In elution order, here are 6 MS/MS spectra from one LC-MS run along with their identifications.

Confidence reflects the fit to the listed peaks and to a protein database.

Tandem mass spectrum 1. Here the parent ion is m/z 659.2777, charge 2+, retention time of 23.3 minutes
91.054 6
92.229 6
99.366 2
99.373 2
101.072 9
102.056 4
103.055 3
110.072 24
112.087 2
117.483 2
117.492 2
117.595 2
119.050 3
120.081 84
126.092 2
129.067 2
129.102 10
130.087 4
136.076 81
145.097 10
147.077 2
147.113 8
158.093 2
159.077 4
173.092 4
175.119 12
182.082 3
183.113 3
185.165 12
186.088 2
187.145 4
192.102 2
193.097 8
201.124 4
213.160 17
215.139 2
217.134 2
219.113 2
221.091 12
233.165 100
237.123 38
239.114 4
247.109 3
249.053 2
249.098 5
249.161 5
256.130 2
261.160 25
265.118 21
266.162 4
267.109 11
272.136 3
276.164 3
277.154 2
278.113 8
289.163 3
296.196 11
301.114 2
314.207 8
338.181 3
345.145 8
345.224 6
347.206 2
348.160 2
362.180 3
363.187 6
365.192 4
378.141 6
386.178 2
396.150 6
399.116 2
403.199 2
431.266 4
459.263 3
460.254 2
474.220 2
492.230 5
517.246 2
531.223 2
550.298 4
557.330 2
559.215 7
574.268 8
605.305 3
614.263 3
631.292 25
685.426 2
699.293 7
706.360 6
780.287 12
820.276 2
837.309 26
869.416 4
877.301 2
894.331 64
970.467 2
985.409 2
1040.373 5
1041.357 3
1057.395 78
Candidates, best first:
- FIYGGC[+45.9877]GGNNNR 0.90
Fragment assignments: 175.12 (y1), 289.16 (y2), 517.25 (y4), 574.27 (y5), 631.29 (y6), 780.29 (y7), 837.31 (y8), 894.33 (y9), 1057.40 (y10), 261.16 (b2), 158.09 (y1-NH3), 272.14 (y2-NH3), 386.18 (y3-NH3), 614.26 (y6-NH3), 820.28 (y8-NH3), 877.30 (y9-NH3), 1040.37 (y10-NH3), 233.17 (a2), 193.10 (internal YG-CO), 221.09 (internal YG), 249.16 (internal IY-CO), 277.15 (internal IY), 278.11 (internal YGG), 112.09 (immonium R-NH3), 120.08 (immonium F), 136.08 (immonium Y)

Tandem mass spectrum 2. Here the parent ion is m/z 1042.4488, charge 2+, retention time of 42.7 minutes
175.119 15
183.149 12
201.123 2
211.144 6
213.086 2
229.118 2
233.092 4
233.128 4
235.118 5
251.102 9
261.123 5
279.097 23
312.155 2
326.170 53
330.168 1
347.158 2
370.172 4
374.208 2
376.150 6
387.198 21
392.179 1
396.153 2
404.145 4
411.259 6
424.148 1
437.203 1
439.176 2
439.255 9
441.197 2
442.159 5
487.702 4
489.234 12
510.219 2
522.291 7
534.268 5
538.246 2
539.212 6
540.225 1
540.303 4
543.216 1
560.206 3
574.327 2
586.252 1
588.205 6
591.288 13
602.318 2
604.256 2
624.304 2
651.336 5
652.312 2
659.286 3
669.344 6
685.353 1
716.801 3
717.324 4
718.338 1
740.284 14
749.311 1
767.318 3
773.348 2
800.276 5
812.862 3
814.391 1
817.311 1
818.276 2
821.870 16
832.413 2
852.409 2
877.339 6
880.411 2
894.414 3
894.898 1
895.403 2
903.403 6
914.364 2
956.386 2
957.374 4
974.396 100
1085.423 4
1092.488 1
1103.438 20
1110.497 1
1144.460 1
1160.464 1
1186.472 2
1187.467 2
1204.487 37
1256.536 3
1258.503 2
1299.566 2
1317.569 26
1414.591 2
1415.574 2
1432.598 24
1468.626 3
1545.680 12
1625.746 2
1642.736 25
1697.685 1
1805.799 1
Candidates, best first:
- YDYPLDLTEPHC[+45.9877]GFPDR 0.90
Fragment assignments: 175.12 (y1), 387.20 (y3), 534.27 (y4), 591.29 (y5), 740.28 (y6), 877.34 (y7), 974.40 (y8), 487.70 (y8++), 1103.44 (y9), 1204.49 (y10), 1317.57 (y11), 659.29 (y11++), 1432.60 (y12), 716.80 (y12++), 1545.68 (y13), 773.35 (y13++), 1642.74 (y14), 821.87 (y14++), 1805.80 (y15), 903.40 (y15++), 279.10 (b2), 442.16 (b3), 539.21 (b4), 767.32 (b6), 880.41 (b7), 1110.50 (b9), 1697.69 (b14), 370.17 (y3-NH3), 956.39 (y8-H2O), 957.37 (y8-NH3), 1085.42 (y9-H2O), 543.22 (y9-H2O++), 1186.47 (y10-H2O), 1187.47 (y10-NH3), 1299.57 (y11-H2O), 1414.59 (y12-H2O), 1415.57 (y12-NH3), 812.86 (y14-H2O++), 424.15 (b3-H2O), 749.31 (b6-H2O), 1092.49 (b9-H2O), 251.10 (a2), 852.41 (a7), 183.15 (internal PL-CO), 201.12 (internal LD-CO), 211.14 (internal PL), 213.09 (internal PD), 229.12 (internal LD), 233.13 (internal YP-CO), 235.12 (internal PH), 261.12 (internal YP), 312.16 (internal DLT-H2O), 326.17 (internal PLD), 330.17 (internal DLT), 374.21 (internal YPL), 376.15 (internal DYP), 439.26 (internal PLDL), 489.23 (internal DYPL), 540.30 (internal PLDLT), 588.21 (internal PHC[+45.9877]GF), 669.34 (internal PLDLTE)

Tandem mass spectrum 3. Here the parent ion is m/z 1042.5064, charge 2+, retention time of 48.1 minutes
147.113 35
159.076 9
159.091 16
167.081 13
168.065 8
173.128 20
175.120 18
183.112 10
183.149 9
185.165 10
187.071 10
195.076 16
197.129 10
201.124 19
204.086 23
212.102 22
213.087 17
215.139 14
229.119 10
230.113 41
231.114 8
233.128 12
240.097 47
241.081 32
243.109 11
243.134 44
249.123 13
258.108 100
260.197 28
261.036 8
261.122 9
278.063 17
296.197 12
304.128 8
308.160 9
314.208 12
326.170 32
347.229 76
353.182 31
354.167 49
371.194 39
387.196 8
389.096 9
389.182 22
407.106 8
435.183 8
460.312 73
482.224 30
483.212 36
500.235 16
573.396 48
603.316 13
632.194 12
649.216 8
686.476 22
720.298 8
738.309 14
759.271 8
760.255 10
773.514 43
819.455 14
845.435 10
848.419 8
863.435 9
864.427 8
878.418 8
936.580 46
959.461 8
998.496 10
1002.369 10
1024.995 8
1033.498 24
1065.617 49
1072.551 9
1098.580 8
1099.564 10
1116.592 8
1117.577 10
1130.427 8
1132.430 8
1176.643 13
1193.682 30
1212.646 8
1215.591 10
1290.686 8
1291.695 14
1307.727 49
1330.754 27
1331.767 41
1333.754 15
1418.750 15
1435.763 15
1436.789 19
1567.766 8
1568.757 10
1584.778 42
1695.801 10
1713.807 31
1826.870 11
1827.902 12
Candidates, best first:
- QEIEC[+45.9877]QNQEYSLLLSIK 0.90
Fragment assignments: 147.11 (y1), 260.20 (y2), 347.23 (y3), 460.31 (y4), 573.40 (y5), 686.48 (y6), 773.51 (y7), 936.58 (y8), 1065.62 (y9), 1193.68 (y10), 1307.73 (y11), 1435.76 (y12), 1584.78 (y13), 1713.81 (y14), 258.11 (b2), 371.19 (b3), 500.24 (b4), 1176.64 (y10-NH3), 1290.69 (y11-NH3), 1418.75 (y12-NH3), 1567.77 (y13-NH3), 1695.80 (y14-H2O), 240.10 (b2-H2O), 241.08 (b2-NH3), 353.18 (b3-H2O), 354.17 (b3-NH3), 482.22 (b4-H2O), 483.21 (b4-NH3), 759.27 (b6-H2O), 760.26 (b6-NH3), 1002.37 (b8-NH3), 1130.43 (b9-H2O), 230.11 (a2), 1033.50 (precursor-H2O++), 173.13 (internal SL-CO), 183.11 (internal SL-H2O), 201.12 (internal SL), 215.14 (internal EI-CO), 243.11 (internal QN), 243.13 (internal EI), 278.06 (internal C[+45.9877]Q), 296.20 (internal SLL-H2O), 314.21 (internal SLL), 389.10 (internal EC[+45.9877]Q-H2O), 407.11 (internal EC[+45.9877]Q), 231.11 (a2 isotope), 1568.76 (y13-NH3 isotope)

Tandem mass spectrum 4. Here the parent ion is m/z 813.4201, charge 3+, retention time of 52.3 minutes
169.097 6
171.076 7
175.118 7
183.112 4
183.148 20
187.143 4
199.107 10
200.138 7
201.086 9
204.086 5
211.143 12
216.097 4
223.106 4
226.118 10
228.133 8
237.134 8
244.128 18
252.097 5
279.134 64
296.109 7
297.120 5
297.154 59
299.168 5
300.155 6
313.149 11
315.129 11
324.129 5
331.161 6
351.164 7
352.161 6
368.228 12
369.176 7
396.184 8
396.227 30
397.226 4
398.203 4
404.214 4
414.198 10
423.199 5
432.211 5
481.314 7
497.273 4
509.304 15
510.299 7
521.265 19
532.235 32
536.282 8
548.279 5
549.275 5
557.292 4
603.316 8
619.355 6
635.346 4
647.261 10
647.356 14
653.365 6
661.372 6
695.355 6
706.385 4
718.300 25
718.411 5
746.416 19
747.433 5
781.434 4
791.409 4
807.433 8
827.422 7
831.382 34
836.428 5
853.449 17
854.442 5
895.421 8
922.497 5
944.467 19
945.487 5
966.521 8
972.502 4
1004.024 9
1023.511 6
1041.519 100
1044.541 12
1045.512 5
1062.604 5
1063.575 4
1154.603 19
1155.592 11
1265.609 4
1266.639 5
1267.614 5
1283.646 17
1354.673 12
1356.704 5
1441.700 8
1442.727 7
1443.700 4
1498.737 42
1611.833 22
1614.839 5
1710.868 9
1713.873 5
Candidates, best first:
- SGVSTPAQVLGSAELPILADHVC[+45.9877]K 0.90
Fragment assignments: 296.11 (y2), 532.24 (y4), 647.26 (y5), 324.13 (y5++), 718.30 (y6), 831.38 (y7), 944.47 (y8), 1041.52 (y9), 521.27 (y9++), 1154.60 (y10), 1283.65 (y11), 1354.67 (y12), 1441.70 (y13), 1498.74 (y14), 1611.83 (y15), 1710.87 (y16), 1004.02 (y19++), 244.13 (b3), 331.16 (b4), 432.21 (b5), 827.42 (b9), 1155.59 (b13), 315.13 (y5-H2O++), 1023.51 (y9-H2O), 226.12 (b3-H2O), 313.15 (b4-H2O), 414.20 (b5-H2O), 922.50 (b10-H2O), 1266.64 (b14-H2O), 1267.61 (b14-NH3), 404.21 (a5), 169.10 (internal PA), 183.15 (internal LP-CO), 199.11 (internal TP), 200.14 (internal QV-CO), 201.09 (internal AE), 211.14 (internal LP), 216.10 (internal GSA), 228.13 (internal QV), 237.13 (internal HV), 297.15 (internal PAQ), 299.17 (internal AQV), 300.16 (internal LAD), 352.16 (internal DHV), 398.20 (internal TPAQ), 423.20 (internal ADHV), 509.30 (internal PAQVL)

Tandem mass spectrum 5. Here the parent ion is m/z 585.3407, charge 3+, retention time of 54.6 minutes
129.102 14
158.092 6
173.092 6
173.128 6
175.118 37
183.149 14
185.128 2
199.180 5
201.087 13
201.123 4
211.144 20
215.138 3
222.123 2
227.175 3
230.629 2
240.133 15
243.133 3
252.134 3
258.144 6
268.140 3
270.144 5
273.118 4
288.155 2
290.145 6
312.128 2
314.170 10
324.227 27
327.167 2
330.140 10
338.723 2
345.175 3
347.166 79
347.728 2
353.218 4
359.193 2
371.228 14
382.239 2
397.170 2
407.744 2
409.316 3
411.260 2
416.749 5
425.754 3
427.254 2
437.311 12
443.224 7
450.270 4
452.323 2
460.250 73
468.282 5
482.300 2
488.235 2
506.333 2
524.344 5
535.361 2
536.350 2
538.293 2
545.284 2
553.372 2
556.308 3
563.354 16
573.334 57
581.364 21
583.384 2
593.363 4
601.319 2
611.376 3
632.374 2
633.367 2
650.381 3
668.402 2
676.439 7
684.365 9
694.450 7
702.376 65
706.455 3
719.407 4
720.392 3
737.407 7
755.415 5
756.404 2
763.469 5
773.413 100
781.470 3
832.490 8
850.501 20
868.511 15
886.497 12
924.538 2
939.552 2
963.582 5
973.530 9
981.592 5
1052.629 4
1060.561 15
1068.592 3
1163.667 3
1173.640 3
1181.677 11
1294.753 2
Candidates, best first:
- EKPIIISSIAELLGDR 0.95
Fragment assignments: 175.12 (y1), 290.15 (y2), 347.17 (y3), 460.25 (y4), 230.63 (y4++), 573.33 (y5), 702.38 (y6), 773.41 (y7), 886.50 (y8), 973.53 (y9), 1060.56 (y10), 1173.64 (y11), 258.14 (b2), 468.28 (b4), 581.36 (b5), 694.45 (b6), 347.73 (b6++), 868.51 (b8), 981.59 (b9), 1052.63 (b10), 1181.68 (b11), 1294.75 (b12), 158.09 (y1-NH3), 273.12 (y2-NH3), 330.14 (y3-NH3), 443.22 (y4-NH3), 556.31 (y5-NH3), 684.37 (y6-H2O), 240.13 (b2-H2O), 450.27 (b4-H2O), 563.35 (b5-H2O), 676.44 (b6-H2O), 338.72 (b6-H2O++), 763.47 (b7-H2O), 382.24 (b7-H2O++), 850.50 (b8-H2O), 425.75 (b8-H2O++), 963.58 (b9-H2O), 482.30 (b9-H2O++), 1163.67 (b11-H2O), 553.37 (a5), 173.09 (internal AE-CO), 173.13 (internal IS-CO), 183.15 (internal PI-CO), 185.13 (internal IA), 199.18 (internal II-CO), 201.09 (internal AE), 201.12 (internal IS), 211.14 (internal PI), 215.14 (internal EL-CO), 227.18 (internal II), 243.13 (internal EL), 270.14 (internal ISS-H2O), 288.16 (internal ISS), 314.17 (internal IAE), 324.23 (internal PII), 359.19 (internal SSIA), 427.25 (internal IAEL), 437.31 (internal PIII), 452.32 (internal KPII), 524.34 (internal PIIIS), 611.38 (internal PIIISS)

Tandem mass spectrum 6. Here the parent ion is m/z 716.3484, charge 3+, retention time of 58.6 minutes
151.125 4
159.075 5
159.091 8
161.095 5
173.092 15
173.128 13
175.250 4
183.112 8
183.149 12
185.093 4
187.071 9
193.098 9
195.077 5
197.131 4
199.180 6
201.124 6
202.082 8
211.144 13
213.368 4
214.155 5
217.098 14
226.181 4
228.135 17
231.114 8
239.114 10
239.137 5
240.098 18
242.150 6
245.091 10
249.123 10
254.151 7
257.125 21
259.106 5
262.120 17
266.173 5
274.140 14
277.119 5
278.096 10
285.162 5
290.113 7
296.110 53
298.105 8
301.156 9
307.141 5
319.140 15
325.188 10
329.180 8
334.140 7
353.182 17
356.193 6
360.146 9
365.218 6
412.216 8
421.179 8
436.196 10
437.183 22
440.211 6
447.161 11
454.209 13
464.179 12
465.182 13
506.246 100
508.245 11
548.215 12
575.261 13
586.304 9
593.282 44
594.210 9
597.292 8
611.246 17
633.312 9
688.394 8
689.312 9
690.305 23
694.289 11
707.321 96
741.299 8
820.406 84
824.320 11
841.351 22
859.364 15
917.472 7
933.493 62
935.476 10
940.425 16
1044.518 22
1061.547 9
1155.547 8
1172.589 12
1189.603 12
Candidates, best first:
- FNGYEFTVQQLINSPIC[+45.9877]K 0.90
Fragment assignments: 296.11 (y2), 506.25 (y4), 593.28 (y5), 707.32 (y6), 820.41 (y7), 933.49 (y8), 1061.55 (y9), 1189.60 (y10), 262.12 (b2), 319.14 (b3), 611.25 (b5), 859.36 (b7), 278.10 (y2-H2O), 689.31 (y6-H2O), 1044.52 (y9-NH3), 1172.59 (y10-NH3), 586.30 (y10-H2O++), 245.09 (b2-NH3), 465.18 (b4-NH3), 841.35 (b7-H2O), 940.43 (b8-H2O), 173.13 (internal TV-CO), 183.11 (internal TV-H2O), 183.15 (internal PI-CO), 185.09 (internal SP), 201.12 (internal TV), 202.08 (internal NS), 211.14 (internal PI), 214.16 (internal QL-CO), 228.14 (internal VQ), 231.11 (internal FT-H2O), 242.15 (internal QL), 249.12 (internal FT), 257.13 (internal QQ), 259.11 (internal EF-H2O), 277.12 (internal EF), 329.18 (internal TVQ), 356.19 (internal VQQ), 412.22 (internal INSP), 464.18 (internal NGYE)

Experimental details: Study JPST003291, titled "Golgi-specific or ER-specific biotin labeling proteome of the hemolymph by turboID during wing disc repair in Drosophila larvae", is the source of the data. Sample organism: Drosophila melanogaster. Conditions of this sample: material: larval hemolymph; genotype: fat body Mgat2-V5-TurboID (Golgi-targeted); treatment: wing disc ablation. Protein digestion was performed with trypsin. The spectra come from Q Exactive, and fragmentation was by HCD.